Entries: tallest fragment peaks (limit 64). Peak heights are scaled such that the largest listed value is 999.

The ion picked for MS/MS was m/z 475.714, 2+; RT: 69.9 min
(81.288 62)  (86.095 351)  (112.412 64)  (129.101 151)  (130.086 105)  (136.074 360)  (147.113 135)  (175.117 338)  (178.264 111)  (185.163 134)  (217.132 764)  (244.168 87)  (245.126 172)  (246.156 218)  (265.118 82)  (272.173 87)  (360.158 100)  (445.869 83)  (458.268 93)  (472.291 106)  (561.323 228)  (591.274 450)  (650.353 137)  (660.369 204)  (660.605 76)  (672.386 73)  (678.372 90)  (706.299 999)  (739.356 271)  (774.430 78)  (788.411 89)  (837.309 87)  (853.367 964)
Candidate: PFDSEEAR (confidence 98%)
Mods: none
Formula: C40H59N11O16
Intensity explained: 55%
Cleavage: one end was not made by the enzyme
Residues whose order the peaks leave open: S4-E6
Assigned peaks: {"175.117": "y(1)", "217.132": "a(2)", "245.126": "b(2)", "246.156": "y(2)", "360.158": "b(3)", "591.274": "y(5)", "706.299": "y(6)", "853.367": "y(7)"}

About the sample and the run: Conditions of this sample: organism: Saccharomyces cerevisiae. Digestion: trypsin. The peptide ions were fragmented by HCD.